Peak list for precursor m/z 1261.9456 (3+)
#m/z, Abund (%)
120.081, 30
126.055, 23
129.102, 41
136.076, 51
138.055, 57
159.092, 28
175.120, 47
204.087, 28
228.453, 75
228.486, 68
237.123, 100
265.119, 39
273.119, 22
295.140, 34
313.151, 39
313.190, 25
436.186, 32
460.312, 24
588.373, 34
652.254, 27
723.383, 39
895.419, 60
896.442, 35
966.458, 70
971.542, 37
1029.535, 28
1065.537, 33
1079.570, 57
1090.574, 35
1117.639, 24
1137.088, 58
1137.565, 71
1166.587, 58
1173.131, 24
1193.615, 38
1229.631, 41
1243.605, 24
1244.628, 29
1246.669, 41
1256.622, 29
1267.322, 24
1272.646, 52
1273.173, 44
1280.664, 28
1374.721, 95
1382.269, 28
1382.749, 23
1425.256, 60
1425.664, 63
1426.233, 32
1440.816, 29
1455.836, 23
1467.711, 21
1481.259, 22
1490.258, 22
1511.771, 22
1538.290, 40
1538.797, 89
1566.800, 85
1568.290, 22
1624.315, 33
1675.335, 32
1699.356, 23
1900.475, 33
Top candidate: TYGNTDGPETGFSAIDTDERNSGPALTESLVQTLVK [strong]
Modified residues: none; Elemental formula: C161H255N43O62; Calculated monoisotopic mass: 3782.8123 Da; Precursor error: +0.7 ppm; Explained intensity: 44%; Bonds covered: 16 of 35; Organism: Homo sapiens; Residues the ladder does not order: T1-Y2, G3-N4, P8-E9, G11-F12, S13-A14, T17-D18, E19-S22, G23-L26, T27-V31, T33-K36
Annotation: 237.123 a2+, 1374.721 y26++, 1538.797 y29++ isotope, 1566.800 y30++, 1425.256 y27++, 1137.088 y21++, 1079.570 y20++, 1272.646 y24++, 136.076 Imm-Y, 129.102 y1-H2O+, 1538.290 y29++, 313.151 internal SGPA, 265.119 b2+, 1193.615 y22++, 971.542 y18++, 588.373 y5+, 1624.315 y31++, 436.186 b4+, 120.081 Imm-F, 652.254 b6+, 1117.639 y10+, 460.312 y4+, 1455.836 y14+, 1481.259 y28-NH3++, 273.119 internal GNT

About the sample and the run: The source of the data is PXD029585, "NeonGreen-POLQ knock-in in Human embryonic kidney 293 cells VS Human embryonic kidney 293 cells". The material is from Homo sapiens. Pull-down of endogenously NeonGreen-tagged DNA polymerase theta (Polθ) from nuclear extracts of HEK-293T knock-in cells to identify its binding partners, compared with the same beads incubated in extracts of untagged parental HEK cells. The study addresses how Polθ repairs DNA double-strand breaks in mitosis and interacts with homologous recombination proteins; three independent experiments were analysed. Sample details: strain: HEK-293T; material: nuclear extract; extract: mNeonGreen-Trap immunoprecipitation. Protease for the digest: trypsin. Instrument: Orbitrap Exploris 480 (fragmentation by HCD).